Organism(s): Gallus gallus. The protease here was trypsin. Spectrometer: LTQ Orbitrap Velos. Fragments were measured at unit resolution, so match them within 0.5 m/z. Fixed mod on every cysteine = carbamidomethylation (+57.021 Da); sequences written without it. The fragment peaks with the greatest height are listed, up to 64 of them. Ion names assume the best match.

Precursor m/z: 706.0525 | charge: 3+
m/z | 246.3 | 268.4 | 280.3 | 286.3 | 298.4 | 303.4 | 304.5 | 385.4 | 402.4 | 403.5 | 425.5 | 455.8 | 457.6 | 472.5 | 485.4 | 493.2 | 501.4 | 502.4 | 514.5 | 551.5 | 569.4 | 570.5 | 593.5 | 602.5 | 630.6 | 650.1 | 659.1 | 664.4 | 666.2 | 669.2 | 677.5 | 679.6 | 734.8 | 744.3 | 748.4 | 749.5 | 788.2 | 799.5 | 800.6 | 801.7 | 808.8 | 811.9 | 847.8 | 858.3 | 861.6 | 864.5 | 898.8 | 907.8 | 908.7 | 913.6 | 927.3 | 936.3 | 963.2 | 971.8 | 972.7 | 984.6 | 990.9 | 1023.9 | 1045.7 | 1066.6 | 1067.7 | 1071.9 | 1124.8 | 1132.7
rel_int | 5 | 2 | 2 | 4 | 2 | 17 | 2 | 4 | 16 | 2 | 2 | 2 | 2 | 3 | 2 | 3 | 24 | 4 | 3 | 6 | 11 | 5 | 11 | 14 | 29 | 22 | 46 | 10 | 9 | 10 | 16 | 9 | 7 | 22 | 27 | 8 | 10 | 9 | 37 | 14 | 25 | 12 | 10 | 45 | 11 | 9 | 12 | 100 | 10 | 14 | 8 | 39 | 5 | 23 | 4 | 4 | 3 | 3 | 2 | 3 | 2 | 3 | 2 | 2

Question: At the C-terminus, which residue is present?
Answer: Arginine (R)

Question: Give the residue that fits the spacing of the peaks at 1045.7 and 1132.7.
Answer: A residue mass of 87.0, that of serine (S), matches the observed gap of 87.0.

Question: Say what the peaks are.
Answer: 246.3 [y2], 286.3 [y3-NH3], 303.4 [y3], 385.4 [y4-NH3], 402.4 [y4], 403.5 [y4 13C], 457.6 [y9²⁺], 493.2 [y10²⁺], 501.4 [y5], 502.4 [y5 13C], 514.5 [b10-H2O²⁺], 602.5 [b12²⁺], 630.6 [y6], 650.1 [b13-H2O²⁺], 659.1 [b13²⁺], 677.5 [b6], 744.3 [b15²⁺], 748.4 [b7], 749.5 [b7 13C], 799.5 [b16-H2O²⁺], 800.6 [y8], 801.7 [y8 13C], 808.8 [b16²⁺], 858.3 [b17²⁺], 898.8 [b18-H2O²⁺], 907.8 [b18²⁺], 913.6 [y9], 927.3 [b19-H2O²⁺], 936.3 [b19²⁺], 971.8 [b20²⁺], 984.6 [y10], 1045.7 [b10], 1071.9 [y11], 1132.7 [b11]

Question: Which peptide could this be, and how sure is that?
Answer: SKM(ox)SQVAPSLSALIGEVVGAR (99%)

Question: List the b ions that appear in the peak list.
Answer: b6, b7, b10, b11, b12, b13, b15, b16, b17, b18, b19 and b20.

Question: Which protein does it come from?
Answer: Nucleolar protein 56 (RCJMB04_2i9, Q5ZMD0), residues 287 to 307; it is shared, with other genes numbering 1.

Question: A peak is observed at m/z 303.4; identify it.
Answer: The ion observed at m/z 303.4 is y3. It represents the last 3 residues (GAR), charge 1+.